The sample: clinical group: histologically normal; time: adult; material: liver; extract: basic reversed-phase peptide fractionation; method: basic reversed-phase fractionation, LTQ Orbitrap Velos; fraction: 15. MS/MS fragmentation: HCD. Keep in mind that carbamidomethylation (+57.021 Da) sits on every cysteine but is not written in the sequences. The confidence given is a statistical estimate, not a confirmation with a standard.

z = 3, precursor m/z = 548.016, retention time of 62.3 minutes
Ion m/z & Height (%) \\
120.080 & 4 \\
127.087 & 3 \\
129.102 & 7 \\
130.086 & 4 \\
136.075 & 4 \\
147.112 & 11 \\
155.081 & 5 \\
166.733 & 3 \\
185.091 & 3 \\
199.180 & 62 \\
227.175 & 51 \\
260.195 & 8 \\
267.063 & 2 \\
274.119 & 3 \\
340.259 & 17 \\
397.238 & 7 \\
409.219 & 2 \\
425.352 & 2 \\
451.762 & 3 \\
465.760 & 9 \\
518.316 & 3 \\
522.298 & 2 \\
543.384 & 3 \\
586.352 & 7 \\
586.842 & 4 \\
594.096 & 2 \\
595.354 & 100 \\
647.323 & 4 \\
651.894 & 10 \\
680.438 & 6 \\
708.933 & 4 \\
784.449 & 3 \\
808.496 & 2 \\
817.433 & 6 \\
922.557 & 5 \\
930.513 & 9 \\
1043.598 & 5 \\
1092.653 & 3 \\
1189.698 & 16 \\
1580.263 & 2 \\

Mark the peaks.
y1 +K: 147.11
y2 +L: 260.20
y5 +GII: 543.38
y6 +H: 680.44
y7 +Q: 808.50
y9++ +LN: 518.32
y10 +G: 1092.65
y11 +P: 1189.70
y11++: 595.35
y12++ +L: 651.89
b2 +LL: 227.18
b3 +L: 340.26
y1-H2O: 129.10
y1-NH3: 130.09
y11-NH3++: 586.84
a2: 199.18
int PG-CO: 127.09
int PG: 155.08
int PGLNQH: 647.32

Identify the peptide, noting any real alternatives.
LLLLPGLNQHGIILK - high, 99%

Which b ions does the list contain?
b2 and b3.

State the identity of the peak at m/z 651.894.
The ion y12++ accounts for m/z 651.894: the last 12 residues (LPGLNQHGIILK), charge 2+.